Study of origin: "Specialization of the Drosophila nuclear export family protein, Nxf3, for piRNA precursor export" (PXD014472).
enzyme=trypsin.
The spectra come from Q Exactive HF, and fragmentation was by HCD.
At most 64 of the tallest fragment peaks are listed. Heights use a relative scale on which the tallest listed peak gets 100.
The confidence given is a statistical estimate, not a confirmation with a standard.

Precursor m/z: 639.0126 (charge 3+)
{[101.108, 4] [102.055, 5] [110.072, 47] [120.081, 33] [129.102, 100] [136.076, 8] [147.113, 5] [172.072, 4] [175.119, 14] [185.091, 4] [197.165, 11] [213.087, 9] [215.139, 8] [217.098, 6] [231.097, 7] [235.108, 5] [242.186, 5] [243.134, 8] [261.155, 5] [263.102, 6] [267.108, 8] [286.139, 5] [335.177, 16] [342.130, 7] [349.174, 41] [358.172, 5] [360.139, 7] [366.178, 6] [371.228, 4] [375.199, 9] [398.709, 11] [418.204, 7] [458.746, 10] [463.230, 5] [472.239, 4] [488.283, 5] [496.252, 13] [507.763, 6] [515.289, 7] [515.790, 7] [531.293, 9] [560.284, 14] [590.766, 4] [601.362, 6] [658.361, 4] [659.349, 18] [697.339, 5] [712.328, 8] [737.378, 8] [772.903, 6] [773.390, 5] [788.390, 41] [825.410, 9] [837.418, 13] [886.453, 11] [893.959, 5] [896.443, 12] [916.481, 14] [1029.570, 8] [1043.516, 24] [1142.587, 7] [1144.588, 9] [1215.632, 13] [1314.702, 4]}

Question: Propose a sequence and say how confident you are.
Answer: KIETEVADLKEQLNER
P(correct): 99%

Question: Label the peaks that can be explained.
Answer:
| m/z | ion |
|---|---|
| 101.11 | a1 |
| 102.06 | immonium E |
| 175.12 | y1 |
| 242.19 | b2 |
| 286.14 | VAD internal |
| 342.13 | ETE-H2O internal |
| 360.14 | ETE internal |
| 371.23 | b3 |
| 418.20 | y3 |
| 458.75 | y7++ |
| 515.29 | y8++ |
| 515.79 | y8++ iso1 |
| 531.29 | y4 |
| 659.35 | y5 |
| 772.90 | y13++ |
| 788.39 | y6 |
| 837.42 | y14++ |
| 886.45 | b8 |
| 893.96 | y15++ |
| 916.48 | y7 |
| 1029.57 | y8 |
| 1144.59 | y9 |
| 1215.63 | y10 |
| 1314.70 | y11 |

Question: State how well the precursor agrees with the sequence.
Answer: Computed m/z 639.0092, giving +5.3 ppm error.

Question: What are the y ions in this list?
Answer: y1, y3, y4, y5, y6, y7, y8, y9, y10, y11, y13, y14 and y15.

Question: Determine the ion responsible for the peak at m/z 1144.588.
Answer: The peak at m/z 1144.588 is y9: the last 9 residues (DLKEQLNER), charge 1+.

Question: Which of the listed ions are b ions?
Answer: b2, b3 and b8.